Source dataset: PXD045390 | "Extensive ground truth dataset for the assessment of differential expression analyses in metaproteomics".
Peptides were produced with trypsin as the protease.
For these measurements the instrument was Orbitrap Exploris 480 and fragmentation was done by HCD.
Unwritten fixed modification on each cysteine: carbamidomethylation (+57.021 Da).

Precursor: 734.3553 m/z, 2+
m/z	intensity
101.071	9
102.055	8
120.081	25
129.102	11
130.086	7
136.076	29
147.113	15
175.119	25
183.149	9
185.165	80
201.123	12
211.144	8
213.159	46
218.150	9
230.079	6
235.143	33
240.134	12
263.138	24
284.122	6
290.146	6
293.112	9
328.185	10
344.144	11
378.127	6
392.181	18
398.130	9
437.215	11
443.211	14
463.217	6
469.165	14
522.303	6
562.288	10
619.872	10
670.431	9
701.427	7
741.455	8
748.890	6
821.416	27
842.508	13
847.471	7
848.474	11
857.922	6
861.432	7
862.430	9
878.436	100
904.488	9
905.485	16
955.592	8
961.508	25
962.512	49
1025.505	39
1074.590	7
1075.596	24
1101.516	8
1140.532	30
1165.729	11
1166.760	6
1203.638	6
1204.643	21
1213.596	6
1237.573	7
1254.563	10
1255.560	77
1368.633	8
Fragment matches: 185.17 a2; 1255.56 y10; 213.16 b2; 1025.51 y8; 1140.53 y9; 136.08 imm(Y); 175.12 y1; 443.21 b4; 344.14 int. LDD; 328.19 b3; 1368.63 y11; 102.06 imm(E); 290.15 y2
Match: VLDDTYRSEVDR - fairly high, 95%
Elemental formula: C61H98N18O24
Mass error: -2.8 ppm
Backbone bonds with an ion: 6 of 11
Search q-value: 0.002
Protein match: Uncharacterized protein (GGI64_000800, A0A7Z0DV35)
Position in protein: 65-76
Measured neutral mass: 1466.696 Da
Order taken from the database: T5-V10
Apparently also in the isolation window: VYELGGPEVLSFR (2+), giving 263.14 b2; 392.18 b3; 522.30 y4; 562.29 b5; 847.47 y7; 904.49 y8; 961.51 y9; 1074.59 y10; 1203.64 y11